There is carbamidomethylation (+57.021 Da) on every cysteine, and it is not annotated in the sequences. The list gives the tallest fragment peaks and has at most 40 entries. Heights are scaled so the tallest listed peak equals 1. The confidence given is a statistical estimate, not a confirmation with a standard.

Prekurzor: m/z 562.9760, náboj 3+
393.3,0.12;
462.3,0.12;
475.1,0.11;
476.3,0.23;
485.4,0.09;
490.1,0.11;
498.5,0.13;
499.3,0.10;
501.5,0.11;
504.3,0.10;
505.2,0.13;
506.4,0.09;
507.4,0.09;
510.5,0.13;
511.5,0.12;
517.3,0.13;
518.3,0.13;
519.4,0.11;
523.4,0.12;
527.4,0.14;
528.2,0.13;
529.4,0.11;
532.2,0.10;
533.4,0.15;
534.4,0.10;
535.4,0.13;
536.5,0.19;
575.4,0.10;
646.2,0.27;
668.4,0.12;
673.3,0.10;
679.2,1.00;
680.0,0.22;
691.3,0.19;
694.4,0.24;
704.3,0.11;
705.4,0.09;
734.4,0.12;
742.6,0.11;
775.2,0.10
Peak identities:
  691.3 y6
  510.5 y9(2+)
  462.3 y4
  668.4 b7
Candidate sequences:
1) GKLNAAITQVQTAESR - high, 90%
Modifications: none
Elemental formula: C70H123N23O25
Monoisotopic mass: 1685.9060 Da
Explained intensity: 9%

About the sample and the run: Biological source: Trypanosoma cruzi Dm28c. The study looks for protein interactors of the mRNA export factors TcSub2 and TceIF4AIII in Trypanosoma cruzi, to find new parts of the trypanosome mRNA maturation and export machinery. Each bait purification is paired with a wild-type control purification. Enzyme used for proteolysis: trypsin. Instrument = LTQ Orbitrap XL ETD. Fragment tolerance: 0.5 m/z.